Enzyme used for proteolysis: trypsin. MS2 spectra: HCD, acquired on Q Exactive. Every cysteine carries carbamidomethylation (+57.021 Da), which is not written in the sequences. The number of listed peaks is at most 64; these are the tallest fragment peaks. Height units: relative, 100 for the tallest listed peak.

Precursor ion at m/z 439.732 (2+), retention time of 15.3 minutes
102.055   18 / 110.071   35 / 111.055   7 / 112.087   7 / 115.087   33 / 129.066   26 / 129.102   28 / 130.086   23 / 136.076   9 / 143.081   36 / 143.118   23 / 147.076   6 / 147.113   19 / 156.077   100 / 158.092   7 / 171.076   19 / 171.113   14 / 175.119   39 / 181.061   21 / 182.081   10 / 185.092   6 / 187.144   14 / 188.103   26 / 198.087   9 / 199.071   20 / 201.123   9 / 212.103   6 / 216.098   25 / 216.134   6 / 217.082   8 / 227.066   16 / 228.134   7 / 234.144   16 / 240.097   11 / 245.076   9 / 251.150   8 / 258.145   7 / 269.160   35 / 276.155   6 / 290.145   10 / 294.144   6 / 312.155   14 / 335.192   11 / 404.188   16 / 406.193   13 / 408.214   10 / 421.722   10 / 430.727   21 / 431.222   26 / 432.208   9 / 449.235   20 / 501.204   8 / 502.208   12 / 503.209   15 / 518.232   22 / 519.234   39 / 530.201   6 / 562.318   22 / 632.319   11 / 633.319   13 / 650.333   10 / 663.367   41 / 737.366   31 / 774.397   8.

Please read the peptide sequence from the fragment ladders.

Given a precursor m/z of 439.732 and a charge of 2+, the neutral mass equals 877.449 Da.

y series, reading in from the C-terminus, initial value water plus a proton (19.018):
y1 147.113: +128.095 = K
y2 234.144: +87.031 = S
y3 335.192: +101.048 = T
y4 449.235: +114.043 = N
y5 562.318: +113.083 = L/I
y6 663.367: +101.049 = T
Step from the final y ion to the whole peptide (MH+): 215.09 = a gap consistent with N + T, or Q + S

What the steps support is [215.09 Da]TLNTSK; they leave the rest open. L is written for L/I.

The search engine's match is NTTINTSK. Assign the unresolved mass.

NT weighs 215.091, for the gap of 215.09.
Whole peptide: calculated 877.451 Da, measured 877.449.

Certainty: almost certain, 99%
Peak assignments: 129.102 y1-H2O, 130.086 y1-NH3, 147.113 y1, 188.103 a2, 198.087 b2-H2O, 199.071 b2-NH3, 216.098 b2, 216.134 y2-H2O, 234.144 y2, 335.192 y3, 430.727 prec-H2O^2, 431.222 prec-NH3^2, 432.208 y4-NH3, 449.235 y4, 562.318 y5, 663.367 y6